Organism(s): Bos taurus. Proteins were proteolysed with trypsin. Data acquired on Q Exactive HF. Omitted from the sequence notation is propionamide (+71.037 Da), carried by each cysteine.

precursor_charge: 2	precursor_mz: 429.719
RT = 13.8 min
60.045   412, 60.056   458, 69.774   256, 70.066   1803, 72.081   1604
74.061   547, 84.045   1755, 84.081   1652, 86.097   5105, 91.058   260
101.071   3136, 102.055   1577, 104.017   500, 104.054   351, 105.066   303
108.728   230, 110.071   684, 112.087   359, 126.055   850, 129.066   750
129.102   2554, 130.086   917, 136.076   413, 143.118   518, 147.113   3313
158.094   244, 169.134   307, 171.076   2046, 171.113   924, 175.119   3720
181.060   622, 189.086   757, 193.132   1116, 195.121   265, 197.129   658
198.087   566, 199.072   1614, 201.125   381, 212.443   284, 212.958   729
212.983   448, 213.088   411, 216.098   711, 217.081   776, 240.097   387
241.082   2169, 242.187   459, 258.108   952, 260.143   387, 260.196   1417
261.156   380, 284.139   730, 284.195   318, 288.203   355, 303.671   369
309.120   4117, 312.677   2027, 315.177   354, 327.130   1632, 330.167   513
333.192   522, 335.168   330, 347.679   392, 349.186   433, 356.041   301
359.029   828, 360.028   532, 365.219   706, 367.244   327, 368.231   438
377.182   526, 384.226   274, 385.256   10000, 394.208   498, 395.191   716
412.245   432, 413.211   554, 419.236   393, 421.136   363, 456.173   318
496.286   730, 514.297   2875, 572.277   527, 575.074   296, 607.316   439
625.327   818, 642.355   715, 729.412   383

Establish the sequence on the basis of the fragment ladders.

The 2+ precursor at m/z 429.719 corresponds to a neutral mass of 857.423 Da.

y-ion ladder, read starting at the C-terminus, from H2O plus a proton (19.018):
y1 175.119: +156.101 = R
y2 288.203: +113.084 = L/I
y3 385.256: +97.053 = P
y4 514.297: +129.041 = E
y5 642.355: +128.058 = Q
The gap from the last y ion to the whole peptide (MH+) is 216.08, which corresponds to a gap consistent with D + T, or E + S

These singly charged ions give only part of the sequence: [216.08]QEPLR. Any L could be I.

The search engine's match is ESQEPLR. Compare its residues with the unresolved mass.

- ES: calculated 216.075, observed 216.08
Its calculated mass is 857.424 Da, and the precursor gives 857.423.

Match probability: 99%
Fragment assignments: 60.045 Imm-S; 70.066 Imm-P; 84.045 Imm-E-H2O; 86.097 Imm-L/I; 101.071 Imm-Q; 102.055 a1; 112.087 Imm-R-NH3; 158.094 y1-NH3; 175.119 y1; 189.086 a2; 199.072 b2-H2O; 217.081 b2; 288.203 y2; 312.677 y5-H2O++; 327.130 b3-H2O; 367.244 y3-H2O; 368.231 y3-NH3; 385.256 y3; 456.173 b4-H2O; 496.286 y4-H2O; 514.297 y4; 625.327 y5-NH3; 642.355 y5